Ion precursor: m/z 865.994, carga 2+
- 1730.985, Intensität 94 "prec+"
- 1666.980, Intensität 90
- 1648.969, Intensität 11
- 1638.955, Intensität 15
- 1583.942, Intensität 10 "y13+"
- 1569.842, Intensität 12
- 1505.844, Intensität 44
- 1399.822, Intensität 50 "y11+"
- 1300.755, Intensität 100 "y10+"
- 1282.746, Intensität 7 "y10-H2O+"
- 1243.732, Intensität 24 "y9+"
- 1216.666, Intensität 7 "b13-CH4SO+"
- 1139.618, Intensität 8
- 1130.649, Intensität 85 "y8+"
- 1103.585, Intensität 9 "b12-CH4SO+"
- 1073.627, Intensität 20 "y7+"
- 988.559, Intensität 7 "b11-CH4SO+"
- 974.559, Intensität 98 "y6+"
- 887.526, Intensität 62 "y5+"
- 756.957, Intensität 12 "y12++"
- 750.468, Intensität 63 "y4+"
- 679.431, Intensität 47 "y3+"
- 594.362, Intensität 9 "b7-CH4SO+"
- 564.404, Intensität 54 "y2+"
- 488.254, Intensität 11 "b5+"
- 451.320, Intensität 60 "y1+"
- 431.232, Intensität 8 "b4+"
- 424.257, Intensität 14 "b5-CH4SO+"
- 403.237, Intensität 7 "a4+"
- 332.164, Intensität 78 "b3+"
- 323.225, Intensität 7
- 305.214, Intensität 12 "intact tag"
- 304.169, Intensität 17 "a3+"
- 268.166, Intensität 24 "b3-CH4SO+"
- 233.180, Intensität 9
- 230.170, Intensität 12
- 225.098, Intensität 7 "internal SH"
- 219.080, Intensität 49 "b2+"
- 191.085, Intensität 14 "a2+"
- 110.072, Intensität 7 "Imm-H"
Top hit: M[Oxidation]ALVGLGVSHADLK[TMTpro] 99%
PTMs: oxidation on M1 and a TMTpro tag on K14; Elemental formula: C70[13C]7H132N18[15N]2O22S; Theoretical neutral mass: 1729.9721 Da; Organism: Python bivittatus; Order not fixed by the main ion series: none

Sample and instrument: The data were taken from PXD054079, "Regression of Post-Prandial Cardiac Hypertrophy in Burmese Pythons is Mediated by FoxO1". The origin of the sample is Python bivittatus. Experimental condition: material: heart ventricle tissue; mixed: pooled feeding timepoints (TMT multiplex). The peptides result from digestion with trypsin. Mass spectrometer: Q Exactive HF-X. These are deconvoluted peaks, so an ion of higher charge, the precursor included, can appear at its 1+ m/z.